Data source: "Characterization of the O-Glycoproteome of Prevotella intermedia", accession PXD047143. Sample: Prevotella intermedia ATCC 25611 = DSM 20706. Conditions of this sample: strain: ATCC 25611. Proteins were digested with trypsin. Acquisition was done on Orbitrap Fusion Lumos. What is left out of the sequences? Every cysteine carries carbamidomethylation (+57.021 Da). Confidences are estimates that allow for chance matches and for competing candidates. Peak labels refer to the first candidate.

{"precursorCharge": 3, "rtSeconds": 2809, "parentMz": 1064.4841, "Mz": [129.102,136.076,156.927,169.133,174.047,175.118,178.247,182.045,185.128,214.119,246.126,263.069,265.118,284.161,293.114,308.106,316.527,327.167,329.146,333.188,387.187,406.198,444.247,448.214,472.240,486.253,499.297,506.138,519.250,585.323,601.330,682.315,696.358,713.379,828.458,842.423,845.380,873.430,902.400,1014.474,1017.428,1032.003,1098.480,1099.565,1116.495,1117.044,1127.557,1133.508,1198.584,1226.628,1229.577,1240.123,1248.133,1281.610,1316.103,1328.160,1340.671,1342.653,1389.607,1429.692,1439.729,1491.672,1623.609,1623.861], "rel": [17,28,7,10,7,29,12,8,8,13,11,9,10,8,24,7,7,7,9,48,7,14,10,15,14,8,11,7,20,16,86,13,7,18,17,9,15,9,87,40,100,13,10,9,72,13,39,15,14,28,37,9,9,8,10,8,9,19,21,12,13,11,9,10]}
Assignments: {"1017.428": "y9", "902.400": "y8", "1116.495": "y10", "333.188": "y3", "1014.474": "b9", "1127.557": "b10", "1229.577": "y11", "175.118": "y1", "1226.628": "b11", "136.076": "Y immonium", "1389.607": "y12", "519.250": "y5", "713.379": "b6", "585.323": "b5", "845.380": "y7", "448.214": "y4", "472.240": "b4", "682.315": "y6", "214.119": "int(VN)", "1439.729": "b13", "1098.480": "y10-H2O", "444.247": "a4", "263.069": "int(DM(ox))", "842.423": "b7", "1340.671": "b12", "1099.565": "a10", "329.146": "int(NVD)", "284.161": "b5-H2O 2+", "696.358": "b6-NH3"}
Candidates:
  KEDVLQEGDIVNVDM(ox)TCIVDGYYADASR 99%
Modified residues: oxidation on M15
Calculated mass: 3190.4435 Da
Intensity explained: 62%
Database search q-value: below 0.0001
Source protein: Methionine aminopeptidase (map, A0A2A6ECI9)
Residues: 117-144
Observed mass: 3190.430 Da